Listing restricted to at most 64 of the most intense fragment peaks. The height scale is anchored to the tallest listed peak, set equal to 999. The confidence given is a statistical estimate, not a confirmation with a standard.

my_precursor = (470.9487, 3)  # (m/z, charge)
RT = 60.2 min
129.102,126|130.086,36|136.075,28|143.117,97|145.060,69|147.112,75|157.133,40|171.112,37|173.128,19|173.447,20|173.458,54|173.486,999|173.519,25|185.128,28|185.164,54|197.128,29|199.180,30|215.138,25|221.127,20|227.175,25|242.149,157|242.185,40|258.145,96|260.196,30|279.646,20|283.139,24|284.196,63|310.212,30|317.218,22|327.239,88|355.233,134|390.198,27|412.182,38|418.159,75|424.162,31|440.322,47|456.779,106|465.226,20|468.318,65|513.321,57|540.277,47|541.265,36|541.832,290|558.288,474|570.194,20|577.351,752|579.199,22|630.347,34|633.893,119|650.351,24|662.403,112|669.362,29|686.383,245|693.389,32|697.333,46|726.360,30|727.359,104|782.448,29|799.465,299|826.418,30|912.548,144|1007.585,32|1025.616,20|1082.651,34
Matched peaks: 147.11 -> y1 +K | 390.20 -> y3 +NE | 558.29 -> y5 +PA | 279.65 -> y5 2+ | 686.38 -> y6 +K | 799.47 -> y7 +L | 912.55 -> y8 +L | 456.78 -> y8 2+ | 513.32 -> y9 2+ +L | 1082.65 -> y10 +G | 541.83 -> y10 2+ | 577.35 -> y11 2+ +A | 633.89 -> y12 2+ +I | 662.40 -> y13 2+ +G | 145.06 -> b2 +SG | 258.15 -> b3 +I | 129.10 -> y1-H2O | 130.09 -> y1-NH3 | 540.28 -> y5-H2O | 541.27 -> y5-NH3 | 669.36 -> y6-NH3 | 143.12 -> internal-GI-CO | 157.13 -> internal-IA-CO | 171.11 -> internal-GI | 185.13 -> internal-IA | 199.18 -> internal-LL-CO | 227.18 -> internal-LL | 242.15 -> internal-GIA | 242.19 -> internal-LK | 283.14 -> internal-PAN | 284.20 -> internal-GLL | 355.23 -> internal-IAGL | 412.18 -> internal-PANE
Top candidate: SGIAGLLLKPANEK
Estimated confidence: 0.99
Molecular formula: C63H111N17O19 | Theoretical neutral mass: 1409.8242 Da | Share of listed intensity explained: 65% | Bonds covered: 11 of 13 | Precursor neutral mass: 1409.824 Da

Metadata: Taxonomy: Sus scrofa. The sample: material: vocal fold; treatment: decellularized. The protease here was trypsin. What were the spectra measured on? Orbitrap Fusion.